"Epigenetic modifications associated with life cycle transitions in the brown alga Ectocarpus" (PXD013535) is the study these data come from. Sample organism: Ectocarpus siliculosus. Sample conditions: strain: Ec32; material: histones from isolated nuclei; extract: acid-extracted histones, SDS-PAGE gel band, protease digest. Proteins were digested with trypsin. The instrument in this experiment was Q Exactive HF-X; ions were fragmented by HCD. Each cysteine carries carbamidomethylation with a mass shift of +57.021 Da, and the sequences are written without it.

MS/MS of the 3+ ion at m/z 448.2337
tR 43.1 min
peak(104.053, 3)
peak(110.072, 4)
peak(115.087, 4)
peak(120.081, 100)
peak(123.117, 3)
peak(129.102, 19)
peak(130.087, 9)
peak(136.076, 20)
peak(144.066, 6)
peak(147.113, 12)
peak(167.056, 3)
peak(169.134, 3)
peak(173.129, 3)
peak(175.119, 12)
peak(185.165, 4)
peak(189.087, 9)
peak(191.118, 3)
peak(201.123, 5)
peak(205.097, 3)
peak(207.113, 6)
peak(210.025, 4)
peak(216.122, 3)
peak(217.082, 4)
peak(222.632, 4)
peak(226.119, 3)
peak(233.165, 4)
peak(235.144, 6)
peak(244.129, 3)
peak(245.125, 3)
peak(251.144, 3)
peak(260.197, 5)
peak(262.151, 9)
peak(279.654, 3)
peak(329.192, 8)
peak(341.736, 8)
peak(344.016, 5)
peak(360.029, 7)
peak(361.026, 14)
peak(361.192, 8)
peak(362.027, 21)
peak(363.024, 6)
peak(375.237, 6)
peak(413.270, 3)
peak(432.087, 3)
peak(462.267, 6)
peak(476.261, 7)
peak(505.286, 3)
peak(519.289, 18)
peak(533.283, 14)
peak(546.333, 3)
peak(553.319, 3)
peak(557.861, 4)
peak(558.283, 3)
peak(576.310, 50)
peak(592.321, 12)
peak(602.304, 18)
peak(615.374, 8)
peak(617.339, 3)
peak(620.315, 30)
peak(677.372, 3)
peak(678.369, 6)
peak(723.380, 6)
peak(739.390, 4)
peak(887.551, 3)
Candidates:
* RTAFGSFGGSLSR (0.99)
Calculated mass: 1341.6789 Da | Precursor error: +0.2 ppm | Share of listed intensity explained: 56% | Bond coverage: 10 of 12 | From protein: Acetyl-CoA acetyltransferase, putative mitochondrial presursor (ACAT2, D8LH80)
Fragment ions:
peak(104.053, 3) (unknown)
peak(110.072, 4) (unknown)
peak(115.087, 4) (unknown)
peak(120.081, 100) (F immonium)
peak(123.117, 3) (unknown)
peak(129.102, 19) (unknown)
peak(130.087, 9) (unknown)
peak(136.076, 20) (unknown)
peak(144.066, 6) (unknown)
peak(147.113, 12) (unknown)
peak(167.056, 3) (unknown)
peak(169.134, 3) (unknown)
peak(173.129, 3) (internal-SL-CO)
peak(175.119, 12) (y(1))
peak(185.165, 4) (unknown)
peak(189.087, 9) (unknown)
peak(191.118, 3) (unknown)
peak(201.123, 5) (internal-SL)
peak(205.097, 3) (internal-FG)
peak(207.113, 6) (unknown)
peak(210.025, 4) (unknown)
peak(216.122, 3) (unknown)
peak(217.082, 4) (unknown)
peak(222.632, 4) (y(4)-H2O++)
peak(226.119, 3) (unknown)
peak(233.165, 4) (unknown)
peak(235.144, 6) (unknown)
peak(244.129, 3) (unknown)
peak(245.125, 3) (y(2)-NH3)
peak(251.144, 3) (y(5)-H2O++)
peak(260.197, 5) (unknown)
peak(262.151, 9) (y(2))
peak(279.654, 3) (y(6)-H2O++)
peak(329.192, 8) (b(3))
peak(341.736, 8) (unknown)
peak(344.016, 5) (unknown)
peak(360.029, 7) (unknown)
peak(361.026, 14) (unknown)
peak(361.192, 8) (unknown)
peak(362.027, 21) (unknown)
peak(363.024, 6) (unknown)
peak(375.237, 6) (y(3))
peak(413.270, 3) (unknown)
peak(432.087, 3) (unknown)
peak(462.267, 6) (y(4))
peak(476.261, 7) (b(4))
peak(505.286, 3) (a(5))
peak(519.289, 18) (y(5))
peak(533.283, 14) (b(5))
peak(546.333, 3) (unknown)
peak(553.319, 3) (unknown)
peak(557.861, 4) (unknown)
peak(558.283, 3) (unknown)
peak(576.310, 50) (y(6))
peak(592.321, 12) (a(6))
peak(602.304, 18) (b(6)-H2O)
peak(615.374, 8) (unknown)
peak(617.339, 3) (unknown)
peak(620.315, 30) (b(6))
peak(677.372, 3) (unknown)
peak(678.369, 6) (unknown)
peak(723.380, 6) (y(7))
peak(739.390, 4) (unknown)
peak(887.551, 3) (unknown)